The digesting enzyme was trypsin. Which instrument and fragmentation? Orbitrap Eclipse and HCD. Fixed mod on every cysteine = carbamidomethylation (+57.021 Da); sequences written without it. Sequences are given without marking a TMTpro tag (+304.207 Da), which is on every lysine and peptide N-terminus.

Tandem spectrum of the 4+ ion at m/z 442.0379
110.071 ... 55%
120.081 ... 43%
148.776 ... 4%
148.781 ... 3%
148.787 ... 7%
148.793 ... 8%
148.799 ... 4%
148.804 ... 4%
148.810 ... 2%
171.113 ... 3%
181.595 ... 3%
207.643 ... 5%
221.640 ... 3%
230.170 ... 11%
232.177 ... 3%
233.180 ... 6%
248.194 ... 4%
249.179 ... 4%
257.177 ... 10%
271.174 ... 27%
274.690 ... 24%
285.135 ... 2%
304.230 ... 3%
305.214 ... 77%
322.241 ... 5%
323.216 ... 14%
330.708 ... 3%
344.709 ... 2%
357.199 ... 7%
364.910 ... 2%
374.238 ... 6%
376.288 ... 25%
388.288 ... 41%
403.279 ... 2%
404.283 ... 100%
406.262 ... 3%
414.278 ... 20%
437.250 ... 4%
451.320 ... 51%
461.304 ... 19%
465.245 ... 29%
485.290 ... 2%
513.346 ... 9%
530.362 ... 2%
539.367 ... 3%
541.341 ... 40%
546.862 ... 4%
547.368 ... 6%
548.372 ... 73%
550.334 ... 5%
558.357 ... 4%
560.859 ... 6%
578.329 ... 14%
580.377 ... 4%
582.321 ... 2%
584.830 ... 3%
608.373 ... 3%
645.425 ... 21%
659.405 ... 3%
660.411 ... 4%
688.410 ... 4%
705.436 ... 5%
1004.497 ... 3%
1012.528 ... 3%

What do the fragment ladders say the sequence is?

Precursor record: m/z 442.0379 | charge 4+ | neutral mass 1764.122 Da.

y ladder, read from the C-terminal end, beginning with water plus a proton (19.018):
y1 451.320: +432.302 = K(+304.21)
y2 548.372: +97.052 = P
y3 645.425: +97.053 = P
Last y -> MH+ (whole peptide): 1119.70 = residues not identified by this step

Series: b; read from: N-terminus; start: a proton (1.007):
b1 404.283: +403.276 = V with the terminal +304.21
b2 541.341: +137.058 = H
b3 688.410: +147.069 = F

From b 688.410, y 645.425 and the neutral mass: 432.30 = K(+304.21)

The assignment is VHFKPPK, and calculation gives its mass as 1764.123 Da.

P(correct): 99%
Ion assignments: {"451.32": "y(1)", "548.37": "y(2)", "274.69": "y(2)++", "645.43": "y(3)", "323.22": "y(3)++", "539.37": "y(4)++", "404.28": "b(1)", "541.34": "b(2)", "271.17": "b(2)++", "688.41": "b(3)", "344.71": "b(3)++", "560.86": "b(4)++", "374.24": "b(4)+++", "530.36": "y(2)-H2O", "376.29": "a(1)", "513.35": "a(2)", "660.41": "a(3)", "285.14": "internal-HF", "580.38": "internal-FK", "110.07": "Imm-H", "120.08": "Imm-F", "305.21": "tag ion"}